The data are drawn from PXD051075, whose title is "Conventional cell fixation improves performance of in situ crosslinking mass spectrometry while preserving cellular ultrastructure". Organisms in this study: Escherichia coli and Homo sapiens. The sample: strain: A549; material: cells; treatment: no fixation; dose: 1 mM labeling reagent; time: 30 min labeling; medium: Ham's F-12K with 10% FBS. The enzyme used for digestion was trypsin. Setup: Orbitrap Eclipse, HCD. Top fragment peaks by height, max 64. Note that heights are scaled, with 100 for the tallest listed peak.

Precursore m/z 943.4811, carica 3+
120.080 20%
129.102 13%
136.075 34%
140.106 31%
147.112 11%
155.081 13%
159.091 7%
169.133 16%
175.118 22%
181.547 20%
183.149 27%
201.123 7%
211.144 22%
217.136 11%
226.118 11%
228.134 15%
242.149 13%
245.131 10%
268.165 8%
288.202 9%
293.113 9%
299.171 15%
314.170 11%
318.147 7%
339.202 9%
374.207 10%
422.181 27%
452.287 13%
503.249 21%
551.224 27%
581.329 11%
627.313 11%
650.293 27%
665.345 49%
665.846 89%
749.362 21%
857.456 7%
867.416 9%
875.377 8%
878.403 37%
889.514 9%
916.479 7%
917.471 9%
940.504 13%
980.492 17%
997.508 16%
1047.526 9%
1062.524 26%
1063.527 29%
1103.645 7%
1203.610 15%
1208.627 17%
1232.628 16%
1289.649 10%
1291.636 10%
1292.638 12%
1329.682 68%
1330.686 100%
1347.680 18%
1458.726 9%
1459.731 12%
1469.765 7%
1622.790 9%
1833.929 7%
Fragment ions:
mz,ion
136.075,immonium Y
155.081,int PG
159.091,immonium W
175.118,y1
183.149,int LP-28
211.144,int LP
228.134,b2
268.165,int PGL
293.113,int YE
299.171,b3
314.170,int K[Propionyl]E
374.207,int PIY
422.181,y3
452.287,int PGLK[Propionyl]
503.249,int PIYE
551.224,y4
581.329,int PGLK[Propionyl]E
650.293,y5
665.345,y11^2+
749.362,y6
878.403,y7
980.492,b9-17
997.508,b9
1062.524,y8
1063.527,y8 iso1
1232.628,y10
1292.638,y22-17^2+
1329.682,y11
1330.686,y11 iso1
1458.726,y12
1459.731,y12 iso1
Candidates, best first: {"INAWNSPTLPIYEPGLK[Propionyl]EVVESC[Carbamidomethyl]R": "90%"}
Mods: propionylation on K17 and carbamidomethylation on C23 | Molecular formula: C127H198N32O39S | Protein match: UDP-glucose 6-dehydrogenase (UGDH, O60701) | Protein's organism: Homo sapiens | Residues the ladder does not order: I1-N2, W4-L9, P10-Y12, G15-L16, S22-C23